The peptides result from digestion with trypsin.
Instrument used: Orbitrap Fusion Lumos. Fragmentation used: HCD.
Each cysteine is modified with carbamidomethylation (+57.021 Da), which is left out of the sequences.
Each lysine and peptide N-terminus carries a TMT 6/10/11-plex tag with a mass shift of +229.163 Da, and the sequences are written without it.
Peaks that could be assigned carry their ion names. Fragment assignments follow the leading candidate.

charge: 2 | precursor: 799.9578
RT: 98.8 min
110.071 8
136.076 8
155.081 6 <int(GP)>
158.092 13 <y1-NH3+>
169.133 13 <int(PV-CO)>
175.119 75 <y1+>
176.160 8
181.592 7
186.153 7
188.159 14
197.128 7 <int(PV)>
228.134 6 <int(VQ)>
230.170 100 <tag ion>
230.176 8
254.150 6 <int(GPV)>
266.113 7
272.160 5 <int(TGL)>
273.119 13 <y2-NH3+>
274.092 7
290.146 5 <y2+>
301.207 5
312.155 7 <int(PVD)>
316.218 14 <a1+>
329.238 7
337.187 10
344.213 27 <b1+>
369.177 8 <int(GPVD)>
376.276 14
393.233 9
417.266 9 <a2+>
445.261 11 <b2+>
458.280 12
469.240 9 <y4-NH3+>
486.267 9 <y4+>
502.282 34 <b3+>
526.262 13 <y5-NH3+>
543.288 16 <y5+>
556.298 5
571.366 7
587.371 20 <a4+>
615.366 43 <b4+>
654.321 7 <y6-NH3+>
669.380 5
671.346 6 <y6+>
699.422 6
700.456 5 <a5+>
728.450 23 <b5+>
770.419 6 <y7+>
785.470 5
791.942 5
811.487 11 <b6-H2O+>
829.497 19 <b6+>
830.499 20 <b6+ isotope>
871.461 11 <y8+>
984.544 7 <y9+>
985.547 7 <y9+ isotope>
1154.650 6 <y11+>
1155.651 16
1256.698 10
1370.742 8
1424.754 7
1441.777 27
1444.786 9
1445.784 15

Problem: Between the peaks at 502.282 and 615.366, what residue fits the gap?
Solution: The gap equals 113.084 and corresponds to leucine or isoleucine (L/I), which has a residue mass of 113.084.

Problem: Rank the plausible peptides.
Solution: NTGLITVQGPVDR
Probability: 99%